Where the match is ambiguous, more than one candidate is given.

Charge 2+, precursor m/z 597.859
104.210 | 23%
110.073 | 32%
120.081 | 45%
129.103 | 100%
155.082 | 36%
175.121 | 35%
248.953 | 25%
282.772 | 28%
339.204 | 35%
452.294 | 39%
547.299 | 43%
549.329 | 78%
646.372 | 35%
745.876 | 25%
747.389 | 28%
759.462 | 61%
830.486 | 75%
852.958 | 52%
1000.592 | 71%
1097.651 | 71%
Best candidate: PPGLAIVAFGPR
P(correct): 99%
PTMs: none
Intensity explained: 62%
Bonds covered: 7 of 11
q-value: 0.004
From protein: 2-aminoethylphosphonate-pyruvate transaminase (DEACI_1643, A0A8S0X4Q4)
Location: 201-212
Order not shown by the fragments: G3-L4, A8-P11
Fragment matches:
- Imm-F, 120.081
- int(PG), 155.082
- y1, 175.121
- int(PGLA), 339.204
- y5, 547.299
- b6, 549.329
- y6, 646.372
- y7, 759.462
- y8, 830.486
- y10, 1000.592
- y11, 1097.651

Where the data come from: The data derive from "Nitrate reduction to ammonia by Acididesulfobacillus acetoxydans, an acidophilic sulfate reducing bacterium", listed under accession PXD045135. The sample derives from Acididesulfobacillus acetoxydans. Enzyme: trypsin. Acquired on Orbitrap Exploris 480 with HCD.